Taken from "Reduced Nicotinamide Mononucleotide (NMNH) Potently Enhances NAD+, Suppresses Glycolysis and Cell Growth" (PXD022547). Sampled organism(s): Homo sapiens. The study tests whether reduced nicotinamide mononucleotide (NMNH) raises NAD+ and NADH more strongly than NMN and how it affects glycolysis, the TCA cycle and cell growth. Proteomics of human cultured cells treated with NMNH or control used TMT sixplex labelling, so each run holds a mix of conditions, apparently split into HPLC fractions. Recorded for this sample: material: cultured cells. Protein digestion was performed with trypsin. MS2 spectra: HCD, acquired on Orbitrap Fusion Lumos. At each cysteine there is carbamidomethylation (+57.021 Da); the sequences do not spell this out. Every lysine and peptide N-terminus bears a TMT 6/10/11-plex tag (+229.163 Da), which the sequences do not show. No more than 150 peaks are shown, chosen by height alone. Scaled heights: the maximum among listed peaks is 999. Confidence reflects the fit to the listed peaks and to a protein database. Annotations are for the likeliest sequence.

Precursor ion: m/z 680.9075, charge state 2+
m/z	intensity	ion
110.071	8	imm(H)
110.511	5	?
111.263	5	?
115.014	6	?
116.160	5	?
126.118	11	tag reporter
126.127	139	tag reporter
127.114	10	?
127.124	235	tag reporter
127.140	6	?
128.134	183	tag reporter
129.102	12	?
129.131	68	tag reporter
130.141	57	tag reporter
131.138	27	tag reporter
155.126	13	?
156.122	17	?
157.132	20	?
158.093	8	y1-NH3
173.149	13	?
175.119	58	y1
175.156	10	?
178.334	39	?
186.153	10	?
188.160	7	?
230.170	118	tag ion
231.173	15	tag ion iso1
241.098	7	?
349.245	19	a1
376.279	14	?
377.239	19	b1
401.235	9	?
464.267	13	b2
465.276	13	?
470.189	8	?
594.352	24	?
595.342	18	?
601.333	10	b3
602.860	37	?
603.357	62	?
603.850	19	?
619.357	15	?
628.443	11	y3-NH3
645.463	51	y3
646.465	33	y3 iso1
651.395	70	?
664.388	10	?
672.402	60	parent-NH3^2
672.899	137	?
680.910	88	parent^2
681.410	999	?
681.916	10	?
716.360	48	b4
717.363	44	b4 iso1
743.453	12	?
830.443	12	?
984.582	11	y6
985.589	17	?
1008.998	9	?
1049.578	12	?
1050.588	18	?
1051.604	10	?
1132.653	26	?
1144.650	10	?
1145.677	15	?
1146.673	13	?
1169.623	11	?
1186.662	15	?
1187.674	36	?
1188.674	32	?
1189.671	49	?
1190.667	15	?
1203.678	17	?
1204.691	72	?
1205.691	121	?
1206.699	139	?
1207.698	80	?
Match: FSHDLKR
Est. probability: 0.90
Molecular formula: C56[13C]8H103N15[15N]2O15 | Bonds covered: 5 of 6 | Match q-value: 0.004 | Protein: DNA replication licensing factor MCM2 (MCM2, P49736) | Protein positions: 891-897 | Organism: Homo sapiens | Stretches of unproven order: L5-K6